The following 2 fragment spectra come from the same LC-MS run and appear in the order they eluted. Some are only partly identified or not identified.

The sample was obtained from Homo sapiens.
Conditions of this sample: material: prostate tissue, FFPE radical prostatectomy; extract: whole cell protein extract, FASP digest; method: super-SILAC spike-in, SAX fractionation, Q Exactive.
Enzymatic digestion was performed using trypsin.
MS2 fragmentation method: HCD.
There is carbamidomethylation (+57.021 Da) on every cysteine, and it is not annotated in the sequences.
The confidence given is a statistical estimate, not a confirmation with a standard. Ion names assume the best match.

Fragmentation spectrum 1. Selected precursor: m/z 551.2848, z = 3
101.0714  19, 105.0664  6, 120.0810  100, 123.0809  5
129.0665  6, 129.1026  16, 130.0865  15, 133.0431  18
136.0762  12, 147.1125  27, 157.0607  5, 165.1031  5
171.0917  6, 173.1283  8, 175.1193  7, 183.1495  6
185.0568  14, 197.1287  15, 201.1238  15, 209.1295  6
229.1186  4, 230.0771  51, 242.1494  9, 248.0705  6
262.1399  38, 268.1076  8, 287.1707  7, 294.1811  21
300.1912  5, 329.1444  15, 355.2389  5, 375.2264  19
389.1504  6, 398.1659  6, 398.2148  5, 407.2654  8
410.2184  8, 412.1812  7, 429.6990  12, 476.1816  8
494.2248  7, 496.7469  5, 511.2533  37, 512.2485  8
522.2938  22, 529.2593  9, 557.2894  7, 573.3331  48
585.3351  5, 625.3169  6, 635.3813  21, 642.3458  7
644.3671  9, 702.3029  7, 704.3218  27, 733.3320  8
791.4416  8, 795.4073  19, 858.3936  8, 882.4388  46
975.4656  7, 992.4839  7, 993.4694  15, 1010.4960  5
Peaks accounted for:
Imm-Q: 101.0714
Imm-F: 120.0810
y1-H2O: 129.1026
y1-NH3: 130.0865
Imm-C(cam): 133.0431
y1: 147.1125
internal SL-CO: 173.1283
internal SL: 201.1238
internal ID: 229.1186
b2: 230.0771
internal LQ: 242.1494
internal SC: 248.0705
y2: 294.1811
internal VSL: 300.1912
b3: 329.1444
internal CID: 389.1504
b4-H2O: 398.1659
y3: 407.2654
internal SCID: 476.1816
y8-H2O²⁺: 496.7469
b5-H2O: 511.2533
y4: 522.2938
b5: 529.2593
b6-NH3: 625.3169
y5: 635.3813
b6: 642.3458
y6: 795.4073
y7: 882.4388
y8-H2O: 992.4839
y8-NH3: 993.4694
y8: 1010.4960
Proposed peptide: N[Deamidated]NVSLLQSCIDLFK, low / NN[Deamidated]VSLLQSCIDLFK, low
The peaks do not settle the modification site.
Protein match: Sorting nexin-5 (SNX5, Q9Y5X3)
Residues: 389-402

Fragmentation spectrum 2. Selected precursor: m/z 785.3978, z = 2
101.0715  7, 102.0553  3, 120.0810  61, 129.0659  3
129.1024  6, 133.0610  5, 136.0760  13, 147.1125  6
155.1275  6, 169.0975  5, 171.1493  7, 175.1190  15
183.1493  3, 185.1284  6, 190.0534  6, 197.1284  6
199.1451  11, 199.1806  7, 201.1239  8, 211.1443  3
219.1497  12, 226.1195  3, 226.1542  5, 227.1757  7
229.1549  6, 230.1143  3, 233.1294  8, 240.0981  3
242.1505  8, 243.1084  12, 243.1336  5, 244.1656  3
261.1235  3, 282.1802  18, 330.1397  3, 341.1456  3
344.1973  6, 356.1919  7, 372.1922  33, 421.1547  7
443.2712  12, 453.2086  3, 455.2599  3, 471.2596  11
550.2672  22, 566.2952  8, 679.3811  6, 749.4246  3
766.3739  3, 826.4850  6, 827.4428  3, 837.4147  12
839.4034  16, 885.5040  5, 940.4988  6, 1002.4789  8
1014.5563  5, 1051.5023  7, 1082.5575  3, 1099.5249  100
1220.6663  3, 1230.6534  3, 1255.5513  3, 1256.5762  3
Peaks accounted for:
Imm-Q: 101.0715
Imm-F: 120.0810
Imm-Y: 136.0760
y1: 175.1190
a2: 197.1284
internal IL-CO: 199.1806
internal IL: 227.1757
internal PY-CO: 233.1294
internal PY: 261.1235
a3: 344.1973
b3: 372.1922
internal PYC: 421.1547
y3: 453.2086
b4: 471.2596
y8²⁺: 550.2672
y4: 566.2952
y5: 679.3811
y6: 839.4034
y7: 1002.4789
y8: 1099.5249
Proposed peptide: [Gln->pyro-Glu]-QLFVPYCILYDR, high
PTMs: cyclisation to pyroglutamate on the N-terminus
Error: +7.2 ppm
Backbone bonds with an ion: 8 of 11
Protein match: FAD synthase (FLAD1, Q8NFF5)
Residues: 531-542